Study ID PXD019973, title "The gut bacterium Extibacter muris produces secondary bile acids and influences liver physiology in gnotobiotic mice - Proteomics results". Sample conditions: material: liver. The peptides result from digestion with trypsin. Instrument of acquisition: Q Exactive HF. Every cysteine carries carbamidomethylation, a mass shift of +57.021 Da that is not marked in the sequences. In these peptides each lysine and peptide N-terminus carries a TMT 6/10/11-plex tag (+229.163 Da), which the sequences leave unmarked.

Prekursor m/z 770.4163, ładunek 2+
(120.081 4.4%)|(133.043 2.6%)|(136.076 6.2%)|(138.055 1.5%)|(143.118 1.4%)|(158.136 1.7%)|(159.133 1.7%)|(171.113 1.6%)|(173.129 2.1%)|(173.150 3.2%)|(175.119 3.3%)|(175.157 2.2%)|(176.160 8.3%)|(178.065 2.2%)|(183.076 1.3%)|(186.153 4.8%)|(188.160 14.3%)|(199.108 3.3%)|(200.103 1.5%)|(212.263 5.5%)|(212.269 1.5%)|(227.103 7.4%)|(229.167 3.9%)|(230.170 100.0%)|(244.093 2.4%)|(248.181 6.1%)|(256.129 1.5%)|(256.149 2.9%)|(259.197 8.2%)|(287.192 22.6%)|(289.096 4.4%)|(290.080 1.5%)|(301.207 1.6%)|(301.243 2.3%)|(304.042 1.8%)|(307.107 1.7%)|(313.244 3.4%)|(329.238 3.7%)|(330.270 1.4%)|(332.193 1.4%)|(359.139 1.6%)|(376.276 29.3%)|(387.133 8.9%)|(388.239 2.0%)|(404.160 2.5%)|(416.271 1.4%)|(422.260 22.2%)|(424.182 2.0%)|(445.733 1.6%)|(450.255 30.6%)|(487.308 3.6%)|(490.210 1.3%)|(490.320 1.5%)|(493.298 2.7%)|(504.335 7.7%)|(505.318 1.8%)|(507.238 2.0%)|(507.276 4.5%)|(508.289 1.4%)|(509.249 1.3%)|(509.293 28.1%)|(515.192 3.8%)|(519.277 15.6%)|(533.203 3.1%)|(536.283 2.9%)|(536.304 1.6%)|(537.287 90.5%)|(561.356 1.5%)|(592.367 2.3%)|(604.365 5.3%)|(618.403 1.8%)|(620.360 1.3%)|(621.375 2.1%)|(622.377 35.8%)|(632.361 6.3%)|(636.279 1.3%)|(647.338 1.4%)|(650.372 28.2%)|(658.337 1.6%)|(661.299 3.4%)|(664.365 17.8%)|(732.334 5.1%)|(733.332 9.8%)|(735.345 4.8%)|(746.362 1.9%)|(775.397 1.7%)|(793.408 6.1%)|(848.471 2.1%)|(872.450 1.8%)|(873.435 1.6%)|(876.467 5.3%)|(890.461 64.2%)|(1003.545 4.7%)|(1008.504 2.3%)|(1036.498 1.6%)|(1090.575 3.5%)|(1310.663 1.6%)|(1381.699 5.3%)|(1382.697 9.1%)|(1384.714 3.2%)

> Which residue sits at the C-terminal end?
Lysine, K.

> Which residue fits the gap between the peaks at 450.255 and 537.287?
Spacing 87.032 -> serine (S), residue mass 87.032.

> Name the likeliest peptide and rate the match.
GYSIPECQK - 99%

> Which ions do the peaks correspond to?
mz,ion
376.28,y1
504.34,y2
664.37,y3
793.41,y4
890.46,y5
445.73,y5 2+
1003.55,y6
1090.58,y7
287.19,b1
450.26,b2
537.29,b3
650.37,b4
876.47,b6
1036.50,b7
487.31,y2-NH3
647.34,y3-NH3
775.40,y4-H2O
872.45,y5-H2O
873.44,y5-NH3
519.28,b3-H2O
632.36,b4-H2O
259.20,a1
422.26,a2
509.29,a3
622.38,a4
848.47,a6
1008.50,a7
199.11,PE-CO internal
227.10,PE internal
289.10,CQ internal
290.08,EC internal
387.13,PEC internal
515.19,PECQ internal
133.04,C(cam) immonium
136.08,Y immonium
230.17,intact tag

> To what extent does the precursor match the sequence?
Taking 770.4157 as the calculated m/z, the error equals +0.8 ppm.

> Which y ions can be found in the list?
y1, y2, y3, y4, y5, y6 and y7.

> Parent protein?
Citrate synthase, mitochondrial (Cs, Q9CZU6), residues 95 to 103 (not unique: other genes encoding it, 1).

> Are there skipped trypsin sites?
No site was missed.